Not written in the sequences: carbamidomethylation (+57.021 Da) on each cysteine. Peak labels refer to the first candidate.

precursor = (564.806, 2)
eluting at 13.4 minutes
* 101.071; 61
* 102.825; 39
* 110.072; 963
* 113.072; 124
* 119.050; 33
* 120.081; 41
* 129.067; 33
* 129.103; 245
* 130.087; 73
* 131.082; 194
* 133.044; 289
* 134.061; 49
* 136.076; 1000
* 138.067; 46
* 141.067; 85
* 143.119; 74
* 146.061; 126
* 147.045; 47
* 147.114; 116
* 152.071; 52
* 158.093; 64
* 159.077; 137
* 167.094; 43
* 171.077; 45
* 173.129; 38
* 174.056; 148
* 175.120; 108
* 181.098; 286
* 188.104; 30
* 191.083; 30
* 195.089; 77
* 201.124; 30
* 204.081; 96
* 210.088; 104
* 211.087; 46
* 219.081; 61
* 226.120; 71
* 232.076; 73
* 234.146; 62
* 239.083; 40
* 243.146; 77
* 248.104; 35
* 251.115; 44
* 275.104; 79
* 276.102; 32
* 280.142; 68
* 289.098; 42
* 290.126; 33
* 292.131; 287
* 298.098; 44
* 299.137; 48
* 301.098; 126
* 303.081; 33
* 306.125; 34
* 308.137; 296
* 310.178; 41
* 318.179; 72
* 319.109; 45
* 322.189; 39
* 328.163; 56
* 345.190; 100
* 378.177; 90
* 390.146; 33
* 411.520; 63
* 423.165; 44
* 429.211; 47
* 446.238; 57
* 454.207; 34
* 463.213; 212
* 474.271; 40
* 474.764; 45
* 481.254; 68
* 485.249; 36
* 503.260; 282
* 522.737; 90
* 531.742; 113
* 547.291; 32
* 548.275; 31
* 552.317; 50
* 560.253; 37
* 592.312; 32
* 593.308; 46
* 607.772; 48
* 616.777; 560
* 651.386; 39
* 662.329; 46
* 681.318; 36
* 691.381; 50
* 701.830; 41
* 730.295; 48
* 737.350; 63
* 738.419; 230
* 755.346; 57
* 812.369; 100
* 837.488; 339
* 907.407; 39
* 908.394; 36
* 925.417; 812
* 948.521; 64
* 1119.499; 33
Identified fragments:
147.114	y1 +K
310.178	y2 +Y
552.317	y4 +NK
651.386	y5 +V
738.419	y6 +S
837.488	y7 +V
292.131	b2 +YQ
129.103	y1-H2O
130.087	y1-NH3
948.521	y8-NH3
474.271	y8-H2O^2+
474.764	y8-NH3^2+
275.104	b2-NH3
101.071	Imm-Q
136.076	Imm-Y
Putative peptide: YQVSVNKYK (prob. 0.99)
Modified residues: none
Matched intensity: 25%
Bonds covered: 6 of 8
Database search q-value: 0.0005
Source protein: Fibrinogen beta chain (Fgb, Q8K0E8)
Species: Mus musculus
Precursor neutral mass: 1127.597 Da

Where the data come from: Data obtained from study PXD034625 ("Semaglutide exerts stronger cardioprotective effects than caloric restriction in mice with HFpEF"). This one is from Mus musculus. Proteins from plasma digested with trypsin, peptides fractionated offline (Dionex Ultimate 3000), separated by Easy-nLC 1200 and measured on Orbitrap Exploris 480 or Q Exactive HF; DDA library runs, DIA for samples. The sample: material: blood plasma. Proteolysis: trypsin. Fragmentation used: HCD.